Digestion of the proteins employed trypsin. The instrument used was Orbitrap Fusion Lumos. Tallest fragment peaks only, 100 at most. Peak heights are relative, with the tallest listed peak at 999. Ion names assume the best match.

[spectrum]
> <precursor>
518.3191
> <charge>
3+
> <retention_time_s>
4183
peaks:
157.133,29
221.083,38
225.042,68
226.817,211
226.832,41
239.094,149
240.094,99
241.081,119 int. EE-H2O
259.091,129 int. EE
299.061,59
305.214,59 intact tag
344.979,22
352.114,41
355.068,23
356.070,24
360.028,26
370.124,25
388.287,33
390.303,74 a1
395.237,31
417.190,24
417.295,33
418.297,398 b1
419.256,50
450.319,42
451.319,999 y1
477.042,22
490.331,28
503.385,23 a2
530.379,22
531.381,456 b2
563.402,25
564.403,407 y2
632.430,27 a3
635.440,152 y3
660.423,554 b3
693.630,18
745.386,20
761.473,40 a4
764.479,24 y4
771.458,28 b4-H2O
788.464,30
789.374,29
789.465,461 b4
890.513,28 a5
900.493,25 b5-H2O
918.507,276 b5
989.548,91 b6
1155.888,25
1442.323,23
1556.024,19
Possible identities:
- (+304.21)-LIEEEALK(+304.21) | very high
Mods: a TMTpro tag on the N-terminus and a TMTpro tag on K8; Calculated monoisotopic mass: 1551.9369 Da; Matched intensity: 77%; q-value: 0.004; Neutral mass: 1551.935 Da; Stretches of unproven order: none